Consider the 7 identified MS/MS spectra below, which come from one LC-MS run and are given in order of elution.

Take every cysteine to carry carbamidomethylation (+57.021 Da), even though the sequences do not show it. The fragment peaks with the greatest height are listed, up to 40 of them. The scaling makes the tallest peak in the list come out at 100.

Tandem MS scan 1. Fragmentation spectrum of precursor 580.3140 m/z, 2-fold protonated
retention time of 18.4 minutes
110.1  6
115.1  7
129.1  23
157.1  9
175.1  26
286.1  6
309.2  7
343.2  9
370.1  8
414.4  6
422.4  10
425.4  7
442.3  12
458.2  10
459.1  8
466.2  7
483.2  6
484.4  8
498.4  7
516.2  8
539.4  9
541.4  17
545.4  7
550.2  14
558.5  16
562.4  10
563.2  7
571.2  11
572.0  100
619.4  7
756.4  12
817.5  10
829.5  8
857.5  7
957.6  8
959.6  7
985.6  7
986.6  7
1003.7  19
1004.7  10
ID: RGEVVSQTQR
Estimated confidence: confident, 99%
Theoretical neutral mass: 1158.6105 Da
Matched intensity: 43%
From protein: Uncharacterized protein (Tb08.26A17.70, Q57XG0)
Residues the ladder does not order: G2-E3, S6-Q7
Assignments: 129.1 [a1]; 157.1 [y1-H2O]; 175.1 [y1]; 286.1 [y2-NH3]; 343.2 [b3]; 414.4 [a4]; 425.4 [b4-NH3]; 442.3 [b4]; 541.4 [b5]; 571.2 [prec-H2O++]; 619.4 [y5]; 756.4 [b7]; 817.5 [y7]; 829.5 [a8]; 857.5 [b8]; 957.6 [a9]; 1003.7 [y9]; 1004.7 [y9 isotope]

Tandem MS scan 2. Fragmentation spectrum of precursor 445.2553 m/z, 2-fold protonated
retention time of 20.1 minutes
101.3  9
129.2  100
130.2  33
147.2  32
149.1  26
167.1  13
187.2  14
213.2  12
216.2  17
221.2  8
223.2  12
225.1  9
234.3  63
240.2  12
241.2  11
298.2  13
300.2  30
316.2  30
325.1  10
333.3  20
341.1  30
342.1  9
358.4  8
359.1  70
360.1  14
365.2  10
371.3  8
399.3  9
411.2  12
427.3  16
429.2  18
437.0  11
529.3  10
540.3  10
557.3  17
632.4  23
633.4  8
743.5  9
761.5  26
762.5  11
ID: KEGELVSK
Estimated confidence: confident, 99%
Theoretical neutral mass: 888.4916 Da
Matched intensity: 52%
From protein: Complex 1 LYR protein domain-containing protein (Tb10.61.1790, Q388C0)
Residues the ladder does not order: G3-L5
Assignments: 129.2 [y1-H2O]; 147.2 [y1]; 216.2 [y2-H2O]; 234.3 [y2]; 240.2 [b2-H2O]; 298.2 [b3-NH3]; 316.2 [y3-NH3]; 333.3 [y3]; 427.3 [b4-NH3]; 529.3 [a5]; 540.3 [b5-NH3]; 557.3 [b5]; 632.4 [y6]; 633.4 [y6 isotope]; 743.5 [b7]; 761.5 [y7]; 762.5 [y7 isotope]

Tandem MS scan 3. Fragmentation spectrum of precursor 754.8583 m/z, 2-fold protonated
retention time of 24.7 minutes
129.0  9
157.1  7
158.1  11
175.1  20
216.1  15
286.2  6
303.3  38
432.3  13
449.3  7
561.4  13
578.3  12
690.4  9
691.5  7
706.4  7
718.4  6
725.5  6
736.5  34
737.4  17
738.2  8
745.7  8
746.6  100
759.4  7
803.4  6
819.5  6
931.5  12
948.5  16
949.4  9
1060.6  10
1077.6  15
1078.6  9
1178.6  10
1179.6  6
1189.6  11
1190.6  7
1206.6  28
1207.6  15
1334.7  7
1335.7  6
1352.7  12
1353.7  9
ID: RYEEQLEEEQR
Estimated confidence: confident, 99%
Theoretical neutral mass: 1507.6903 Da
Matched intensity: 58%
From protein: Paraflagellar rod component Par4, putative (Tb05.45E22.830, Q57Z01)
Residues the ladder does not order: none
Assignments: 157.1 [y1-H2O]; 158.1 [y1-NH3]; 175.1 [y1]; 286.2 [y2-NH3]; 303.3 [y2]; 432.3 [y3 or b3-NH3]; 449.3 [b3]; 561.4 [y4]; 578.3 [b4]; 690.4 [y5]; 706.4 [b5]; 803.4 [y6]; 819.5 [b6]; 931.5 [y7]; 948.5 [b7]; 949.4 [b7 isotope]; 1060.6 [y8]; 1077.6 [b8]; 1078.6 [b8 isotope]; 1178.6 [a9]; 1189.6 [y9]; 1190.6 [y9 isotope]; 1206.6 [b9]; 1207.6 [b9 isotope]; 1352.7 [y10]; 1353.7 [y10 isotope]

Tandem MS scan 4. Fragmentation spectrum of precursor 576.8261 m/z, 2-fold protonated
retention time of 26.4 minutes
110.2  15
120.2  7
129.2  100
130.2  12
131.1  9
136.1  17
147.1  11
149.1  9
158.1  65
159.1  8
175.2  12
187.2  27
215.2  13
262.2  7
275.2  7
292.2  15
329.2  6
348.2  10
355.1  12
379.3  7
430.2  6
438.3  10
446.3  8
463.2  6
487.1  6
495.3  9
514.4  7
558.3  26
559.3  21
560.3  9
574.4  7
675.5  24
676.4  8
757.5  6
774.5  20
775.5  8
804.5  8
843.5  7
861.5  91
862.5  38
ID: YKSVTQTIGR
Estimated confidence: confident, 99%
Theoretical neutral mass: 1151.6299 Da
Matched intensity: 51%
From protein: Mitochondrial carrier protein, putative (Tb10.389.0690, Q388W2)
Residues the ladder does not order: T7-G9
Assignments: 158.1 [y1-NH3]; 175.2 [y1]; 215.2 [y2-NH3]; 275.2 [b2-NH3]; 292.2 [b2]; 329.2 [y6-H2O++]; 379.3 [b3]; 446.3 [y4]; 495.3 [y9++]; 574.4 [y5]; 675.5 [y6]; 676.4 [y6 isotope]; 757.5 [y7-NH3]; 774.5 [y7]; 775.5 [y7 isotope]; 843.5 [y8-H2O]; 861.5 [y8]; 862.5 [y8 isotope]

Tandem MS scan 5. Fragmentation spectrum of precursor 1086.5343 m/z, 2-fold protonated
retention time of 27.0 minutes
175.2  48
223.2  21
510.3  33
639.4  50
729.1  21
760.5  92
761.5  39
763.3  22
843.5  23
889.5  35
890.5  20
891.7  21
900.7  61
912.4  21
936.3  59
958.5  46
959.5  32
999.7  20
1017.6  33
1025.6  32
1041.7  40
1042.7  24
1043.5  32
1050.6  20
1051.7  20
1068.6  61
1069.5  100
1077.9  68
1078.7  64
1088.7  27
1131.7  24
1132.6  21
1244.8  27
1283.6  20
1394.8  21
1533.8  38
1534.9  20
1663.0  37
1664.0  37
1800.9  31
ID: STIAHECELNKEPSCLKR
Estimated confidence: confident, 99%
Theoretical neutral mass: 2171.0463 Da
Matched intensity: 56%
From protein: Paraflagellar rod component (Tb10.6k15.0810, Q38A18)
Residues the ladder does not order: S1-I3, C7-E8, P13-K17
Assignments: 175.2 [y1]; 510.3 [b5]; 639.4 [b6]; 760.5 [y6]; 761.5 [y6 isotope]; 889.5 [y7]; 890.5 [y7 isotope]; 891.7 [y14-H2O++]; 900.7 [y14++]; 936.3 [y15++]; 999.7 [y8-H2O or b17++]; 1017.6 [y8]; 1077.9 [prec-H2O++]; 1131.7 [y9]; 1132.6 [y9 isotope]; 1244.8 [y10]; 1283.6 [b11]; 1394.8 [b12-H2O]; 1533.8 [y12]; 1534.9 [y12 isotope]; 1663.0 [y13]; 1664.0 [y13 isotope]

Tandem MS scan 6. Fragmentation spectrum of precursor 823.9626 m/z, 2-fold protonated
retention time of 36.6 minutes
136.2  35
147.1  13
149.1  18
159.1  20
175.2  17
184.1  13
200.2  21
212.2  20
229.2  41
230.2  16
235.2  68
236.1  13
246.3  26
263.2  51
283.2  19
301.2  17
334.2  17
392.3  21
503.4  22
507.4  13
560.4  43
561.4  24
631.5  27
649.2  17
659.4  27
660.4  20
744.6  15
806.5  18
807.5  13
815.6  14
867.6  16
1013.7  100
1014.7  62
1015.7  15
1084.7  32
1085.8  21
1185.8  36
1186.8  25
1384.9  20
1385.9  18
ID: YVAQTAPTAIKDQLK
Estimated confidence: confident, 99%
Theoretical neutral mass: 1645.9039 Da
Matched intensity: 52%
From protein: Transmembrane protein (Tb03.48K5.720, Q582P1)
Residues the ladder does not order: Y1-V2, P7-A9, D12-L14
Assignments: 147.1 [y1]; 235.2 [a2]; 263.2 [b2]; 334.2 [b3]; 503.4 [y4]; 507.4 [y9++]; 631.5 [y5]; 744.6 [y6]; 1013.7 [y9]; 1014.7 [y9 isotope]; 1084.7 [y10]; 1085.8 [y10 isotope]; 1185.8 [y11]; 1186.8 [y11 isotope]; 1384.9 [y13]; 1385.9 [y13 isotope]

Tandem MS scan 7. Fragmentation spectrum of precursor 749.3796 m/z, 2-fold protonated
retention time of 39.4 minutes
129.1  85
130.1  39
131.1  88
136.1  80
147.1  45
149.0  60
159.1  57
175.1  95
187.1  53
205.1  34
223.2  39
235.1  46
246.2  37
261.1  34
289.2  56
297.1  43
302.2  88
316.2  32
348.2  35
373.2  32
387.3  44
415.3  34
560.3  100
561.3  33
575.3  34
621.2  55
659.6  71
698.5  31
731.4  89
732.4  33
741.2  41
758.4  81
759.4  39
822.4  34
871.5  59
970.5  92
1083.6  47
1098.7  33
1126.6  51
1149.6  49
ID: VSDLIVIHCGDNR
Estimated confidence: confident, 99%
Theoretical neutral mass: 1496.7406 Da
Matched intensity: 35%
From protein: SAM-dependent methyltransferase TRM5/TYW2-type domain-containing protein (Tb10.70.4420, Q38BT8)
Residues the ladder does not order: V1-S2, C9-D11
Assignments: 159.1 [a2]; 175.1 [y1]; 187.1 [b2]; 289.2 [y2]; 302.2 [b3]; 415.3 [b4]; 621.2 [y5]; 758.4 [y6]; 759.4 [y6 isotope]; 871.5 [y7]; 970.5 [y8]; 1083.6 [y9]

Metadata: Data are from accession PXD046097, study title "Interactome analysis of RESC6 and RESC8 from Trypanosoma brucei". Origin (species): Trypanosoma brucei. Protease: trypsin. The instrument in this experiment was Orbitrap Fusion Lumos; ions were fragmented by HCD. Fragments were measured at unit resolution, so match them within 0.5 m/z.